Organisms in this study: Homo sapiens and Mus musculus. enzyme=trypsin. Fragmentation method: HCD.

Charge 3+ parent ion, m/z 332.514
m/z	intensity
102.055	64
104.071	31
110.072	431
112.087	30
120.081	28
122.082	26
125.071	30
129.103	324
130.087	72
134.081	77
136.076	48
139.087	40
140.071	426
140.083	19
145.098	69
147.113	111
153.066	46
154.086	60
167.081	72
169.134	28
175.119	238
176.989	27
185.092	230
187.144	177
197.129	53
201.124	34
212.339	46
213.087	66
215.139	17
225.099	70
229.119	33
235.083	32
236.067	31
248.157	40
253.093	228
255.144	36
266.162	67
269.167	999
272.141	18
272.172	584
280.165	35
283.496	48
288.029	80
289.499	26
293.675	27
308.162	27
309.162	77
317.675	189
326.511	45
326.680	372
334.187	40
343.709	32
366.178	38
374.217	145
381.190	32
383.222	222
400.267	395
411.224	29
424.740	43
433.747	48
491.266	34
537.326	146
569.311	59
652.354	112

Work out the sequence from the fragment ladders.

The 3+ precursor ion, m/z 332.514, has neutral mass 994.520 Da.

y-ion series, C-terminus onward, starting at 19.018 (water plus a proton):
y1 175.119: +156.101 = R
y2 272.172: +97.053 = P
y3 400.267: +128.095 = K
y4 537.326: +137.059 = H
y5 652.354: +115.028 = D
MH+ - last y ion: 343.17 = unidentified residues

Together the steps give <gap 343.17>DHKPR, with each open stretch written as its mass.

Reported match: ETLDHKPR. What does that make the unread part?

343.17 Da is ETL, whose residues add up to 343.174.
The peptide's calculated mass is 994.520 Da.

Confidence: high
Peak labels: 175.119 (y1+ +R); 272.172 (y2+ +P); 400.267 (y3+ +K); 537.326 (y4+ +H); 269.167 (y4++); 652.354 (y5+ +D); 326.680 (y5++); 383.222 (y6++ +L); 433.747 (y7++ +T); 289.499 (y7+++); 255.144 (y2-NH3+); 317.675 (y5-H2O++); 374.217 (y6-H2O++); 424.740 (y7-H2O++); 213.087 (b2-H2O+); 102.055 (a1+); 326.511 (precursor-H2O+++); 187.144 (internal TL-CO); 197.129 (internal TL-H2O); 201.124 (internal LD-CO); 215.139 (internal TL); 225.099 (internal DH-CO); 229.119 (internal LD); 253.093 (internal DH); 266.162 (internal HK); 366.178 (internal LDH); 381.190 (internal DHK); 110.072 (immonium H); 112.087 (immonium R-NH3)